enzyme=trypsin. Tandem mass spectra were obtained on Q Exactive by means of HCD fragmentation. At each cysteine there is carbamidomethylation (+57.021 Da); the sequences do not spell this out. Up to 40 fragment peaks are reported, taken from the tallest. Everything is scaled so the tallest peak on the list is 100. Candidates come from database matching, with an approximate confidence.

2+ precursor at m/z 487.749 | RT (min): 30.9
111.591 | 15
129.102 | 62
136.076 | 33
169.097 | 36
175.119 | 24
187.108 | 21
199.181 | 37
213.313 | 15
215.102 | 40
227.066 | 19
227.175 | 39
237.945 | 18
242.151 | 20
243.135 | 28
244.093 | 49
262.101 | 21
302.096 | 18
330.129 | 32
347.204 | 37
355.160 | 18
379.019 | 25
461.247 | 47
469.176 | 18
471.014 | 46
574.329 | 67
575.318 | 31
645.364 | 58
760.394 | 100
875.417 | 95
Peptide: VN(deam)DALNATR
Posterior probability: 99%
Other candidates: none found
Formula: C39H67N13O16; Calculated monoisotopic mass: 973.4829 Da; Explained intensity: 50%; Order taken from the database: A7-T8
Peaks accounted for: y1 = 175.12, a2 = 187.11, b2 = 215.10, N(deam)DA internal = 302.10, b3 = 330.13, y3 = 347.20, y4 = 461.25, y5 = 574.33, y6 = 645.36, y7 = 760.39, y8 = 875.42